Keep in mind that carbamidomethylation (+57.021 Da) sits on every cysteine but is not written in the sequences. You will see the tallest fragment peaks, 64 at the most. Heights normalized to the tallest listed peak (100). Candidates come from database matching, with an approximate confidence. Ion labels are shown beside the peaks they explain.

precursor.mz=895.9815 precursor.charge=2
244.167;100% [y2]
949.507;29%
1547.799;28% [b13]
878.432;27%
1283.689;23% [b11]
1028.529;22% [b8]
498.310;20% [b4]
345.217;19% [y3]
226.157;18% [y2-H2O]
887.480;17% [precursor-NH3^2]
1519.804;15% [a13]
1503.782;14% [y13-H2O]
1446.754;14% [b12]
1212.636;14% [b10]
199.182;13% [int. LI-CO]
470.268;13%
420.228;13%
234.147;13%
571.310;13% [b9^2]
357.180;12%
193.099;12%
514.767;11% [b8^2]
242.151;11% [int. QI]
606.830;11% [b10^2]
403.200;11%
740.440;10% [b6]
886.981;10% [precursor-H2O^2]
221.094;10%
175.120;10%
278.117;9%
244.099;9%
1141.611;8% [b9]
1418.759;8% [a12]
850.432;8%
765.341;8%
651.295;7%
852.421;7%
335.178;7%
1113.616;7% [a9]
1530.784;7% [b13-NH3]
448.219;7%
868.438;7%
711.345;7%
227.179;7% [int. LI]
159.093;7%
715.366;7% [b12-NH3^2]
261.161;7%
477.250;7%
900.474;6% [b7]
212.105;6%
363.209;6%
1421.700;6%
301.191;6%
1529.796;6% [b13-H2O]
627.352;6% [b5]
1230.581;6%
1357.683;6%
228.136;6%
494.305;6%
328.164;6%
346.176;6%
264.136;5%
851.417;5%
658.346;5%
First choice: RLIDEICQIAAYTPK [secure, 99%]
PTMs: only the fixed ones
Theoretical neutral mass: 1789.9397 Da
Matched intensity: 58%
Backbone bonds with an ion: 10 of 14
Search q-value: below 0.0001
Precursor neutral mass: 1789.948 Da

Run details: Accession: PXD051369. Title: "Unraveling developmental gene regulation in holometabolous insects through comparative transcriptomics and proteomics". Derived from Bombyx mori. The sample: material: whole animal; time: egg, freshly laid (white); stage: egg. The sample was digested using trypsin. Fragmentation was carried out by HCD, with Orbitrap Exploris 480 as the instrument.